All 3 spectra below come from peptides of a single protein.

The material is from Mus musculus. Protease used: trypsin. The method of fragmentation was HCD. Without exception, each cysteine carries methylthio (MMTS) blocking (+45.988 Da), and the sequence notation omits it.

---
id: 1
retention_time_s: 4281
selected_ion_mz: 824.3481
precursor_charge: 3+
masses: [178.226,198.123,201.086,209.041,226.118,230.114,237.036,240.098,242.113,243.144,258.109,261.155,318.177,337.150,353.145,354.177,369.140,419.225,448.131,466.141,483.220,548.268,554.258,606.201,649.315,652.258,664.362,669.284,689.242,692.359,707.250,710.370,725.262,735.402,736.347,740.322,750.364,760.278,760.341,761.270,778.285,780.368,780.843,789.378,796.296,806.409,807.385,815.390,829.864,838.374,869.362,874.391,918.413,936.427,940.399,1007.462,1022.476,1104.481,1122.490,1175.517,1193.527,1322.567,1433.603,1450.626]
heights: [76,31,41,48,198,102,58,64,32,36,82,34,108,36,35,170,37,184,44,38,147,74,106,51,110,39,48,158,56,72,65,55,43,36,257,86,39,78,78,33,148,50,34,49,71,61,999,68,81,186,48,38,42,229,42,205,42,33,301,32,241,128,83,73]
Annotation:
198.123	internal PQ-CO
201.086	internal EA
209.041	a2
226.118	internal PQ
230.114	internal TQ
237.036	b2
240.098	internal QE-H2O
243.144	y2-H2O
258.109	internal QE
261.155	y2
318.177	y3
354.177	internal PQQ
419.225	y4
448.131	b4-H2O
466.141	b4
483.220	internal PQQE
548.268	y5
554.258	internal PQQEA
606.201	b6-H2O
649.315	y6
669.284	internal PQQEAD
707.250	b7-H2O
725.262	b7
736.347	y7
778.285	b8-H2O
780.843	y15-H2O 2+
789.378	y8-H2O
796.296	b8
807.385	y8
829.864	y16-NH3 2+
838.374	y16 2+
918.413	y9-H2O
936.427	y9
1007.462	y10
1104.481	y11-H2O
1122.490	y11
1175.517	y12-H2O
1193.527	y12
1322.567	y13
1433.603	y14-NH3
1450.626	y14
Sequences that fit:
1. SCTQSATAPQQEADAEASTETGNK - 99%

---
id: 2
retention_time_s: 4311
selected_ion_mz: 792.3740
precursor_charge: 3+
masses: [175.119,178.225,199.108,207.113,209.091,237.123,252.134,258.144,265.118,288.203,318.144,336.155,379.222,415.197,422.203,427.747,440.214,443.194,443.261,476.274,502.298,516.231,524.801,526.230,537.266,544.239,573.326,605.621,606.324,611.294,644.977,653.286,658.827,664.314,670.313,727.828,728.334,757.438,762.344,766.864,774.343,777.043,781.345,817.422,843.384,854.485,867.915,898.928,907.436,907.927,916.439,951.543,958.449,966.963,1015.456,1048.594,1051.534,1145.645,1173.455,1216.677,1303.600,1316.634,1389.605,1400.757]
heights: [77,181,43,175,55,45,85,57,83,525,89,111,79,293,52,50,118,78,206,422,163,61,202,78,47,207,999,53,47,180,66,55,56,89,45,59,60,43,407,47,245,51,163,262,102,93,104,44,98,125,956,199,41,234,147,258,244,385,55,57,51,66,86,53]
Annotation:
209.091	b2
252.134	a3
258.144	y2-NH3
318.144	internal AYT-H2O
336.155	internal AYT
415.197	a4
443.194	b4
443.261	y4
516.231	internal PTTTD
526.230	b5-H2O
544.239	b5
606.324	y5
653.286	internal PTTTDH
658.827	y11 2+
766.864	y13 2+
817.422	y7
843.384	b8
867.915	y15 2+
907.436	y16-H2O 2+
907.927	y16-NH3 2+
916.439	y16 2+
958.449	y17-NH3 2+
966.963	y17 2+
1015.456	b18 2+
1051.534	y9
1316.634	y11
Sequences that fit:
1. (pyro)-QPAYTPTTTDHQPHPNYPAQK - 99%
Further peaks fit a co-eluting peptide: SPSPAPPPPPPPPPPR/2 at m/z 792.93, with y1 175.119, b5 440.214, b6 537.266, y7 757.438, y8 854.485, y9 951.543, y10 1048.594, y11 1145.645, y12 1216.677

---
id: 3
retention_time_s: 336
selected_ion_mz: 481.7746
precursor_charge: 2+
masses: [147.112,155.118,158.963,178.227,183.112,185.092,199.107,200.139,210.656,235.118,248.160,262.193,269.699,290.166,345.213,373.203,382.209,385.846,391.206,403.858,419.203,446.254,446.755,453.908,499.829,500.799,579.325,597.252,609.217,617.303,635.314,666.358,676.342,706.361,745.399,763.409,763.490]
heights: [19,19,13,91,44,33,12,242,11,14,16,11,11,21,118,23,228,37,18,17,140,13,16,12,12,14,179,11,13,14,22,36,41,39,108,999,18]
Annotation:
147.112	y1
183.112	b2-NH3
185.092	internal PS
199.107	internal PT
200.139	b2
235.118	internal PH
248.160	y2
290.166	y5 2+
345.213	y3
373.203	y7-H2O 2+
382.209	y7 2+
419.203	internal PSPH
446.254	y8 2+
579.325	y5
617.303	internal PSPHPT
666.358	y6
745.399	y7-H2O
763.409	y7
Sequences that fit:
1. AKPSPHPTK - 99%

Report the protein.
Protein kinase C binding protein 1 (Zmynd8, Q80Y82).

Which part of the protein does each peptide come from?
AKPSPHPTK (705-713), SCTQSATAPQQEADAEASTETGNK (1097-1120), QPAYTPTTTDHQPHPNYPAQK (1186-1206).

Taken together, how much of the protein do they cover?
The peptides include 54 of the 1255 residues of the protein (4%).